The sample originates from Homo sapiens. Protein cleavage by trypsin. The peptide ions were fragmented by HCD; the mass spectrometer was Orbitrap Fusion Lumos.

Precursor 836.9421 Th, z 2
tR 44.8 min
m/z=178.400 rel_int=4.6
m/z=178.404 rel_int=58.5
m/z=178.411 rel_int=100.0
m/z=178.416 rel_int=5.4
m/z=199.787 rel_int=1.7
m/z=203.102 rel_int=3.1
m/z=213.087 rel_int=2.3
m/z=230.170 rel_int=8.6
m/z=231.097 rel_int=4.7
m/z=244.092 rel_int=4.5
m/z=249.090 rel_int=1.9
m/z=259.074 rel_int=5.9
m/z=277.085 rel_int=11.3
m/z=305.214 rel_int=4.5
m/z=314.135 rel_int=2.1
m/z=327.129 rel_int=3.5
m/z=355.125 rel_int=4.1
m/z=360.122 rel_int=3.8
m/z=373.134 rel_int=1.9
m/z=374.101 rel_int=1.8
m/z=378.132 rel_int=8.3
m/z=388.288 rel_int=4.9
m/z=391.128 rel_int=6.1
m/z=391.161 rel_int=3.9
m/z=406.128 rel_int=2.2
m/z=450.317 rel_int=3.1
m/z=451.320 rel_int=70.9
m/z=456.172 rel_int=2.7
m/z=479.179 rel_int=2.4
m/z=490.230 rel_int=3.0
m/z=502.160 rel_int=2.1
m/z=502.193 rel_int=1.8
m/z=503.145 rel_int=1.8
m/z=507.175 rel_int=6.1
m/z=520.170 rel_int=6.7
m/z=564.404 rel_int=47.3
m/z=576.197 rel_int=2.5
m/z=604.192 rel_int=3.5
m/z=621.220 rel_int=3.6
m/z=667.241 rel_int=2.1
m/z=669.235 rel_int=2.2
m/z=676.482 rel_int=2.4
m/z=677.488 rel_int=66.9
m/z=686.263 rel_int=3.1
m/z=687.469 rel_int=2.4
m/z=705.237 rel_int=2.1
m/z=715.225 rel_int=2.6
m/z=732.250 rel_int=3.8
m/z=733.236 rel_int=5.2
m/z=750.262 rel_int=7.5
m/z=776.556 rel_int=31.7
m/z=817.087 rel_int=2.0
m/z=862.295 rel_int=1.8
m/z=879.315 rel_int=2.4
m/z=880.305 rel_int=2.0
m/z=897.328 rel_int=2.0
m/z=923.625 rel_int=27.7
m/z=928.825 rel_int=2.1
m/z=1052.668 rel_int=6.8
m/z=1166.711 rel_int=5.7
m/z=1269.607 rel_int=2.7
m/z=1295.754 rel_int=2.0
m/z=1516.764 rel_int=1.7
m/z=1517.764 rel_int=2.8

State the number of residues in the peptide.
Residue count: 11.

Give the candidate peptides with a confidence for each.
TEM(ox)ENEFVLIK(tmtpro), very strong, 99%

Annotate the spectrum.
451.320 (y1), 677.488 (y3), 564.404 (y2), 776.556 (y4), 923.625 (y5), 277.085 (EM(ox) internal), 378.132 (b3), 750.262 (b6), 1052.668 (y6), 520.170 (EM(ox)EN internal), 507.175 (b4), 391.128 (M(ox)EN internal), 259.074 (EM(ox)-H2O internal), 1166.711 (y7), 733.236 (b6-NH3), 231.097 (b2), 244.092 (EN internal), 305.214 (cleaved tag), 355.125 (ENE-H2O internal), 391.161 (NEF internal), 732.250 (b6-H2O), 360.122 (b3-H2O), 621.220 (b5), 604.192 (b5-NH3), 686.263 (b6-CH4SO), 203.102 (a2), 490.230 (NEFV internal), 879.315 (b7-H2O), 479.179 (a4), 213.087 (b2-H2O), 406.128 (EM(ox)E internal), 314.135 (b3-CH4SO), 897.328 (b7), 880.305 (b7-NH3), 1295.754 (y8), 249.090 (EM(ox)-CO internal), 373.134 (ENE internal)

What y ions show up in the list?
y1, y2, y3, y4, y5, y6, y7 and y8.

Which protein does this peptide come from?
Keratin, type II cytoskeletal 8 (KRT8, P05787), residues 187 to 197.

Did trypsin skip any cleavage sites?
There are none.

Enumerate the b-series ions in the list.
b2, b3, b4, b5, b6 and b7.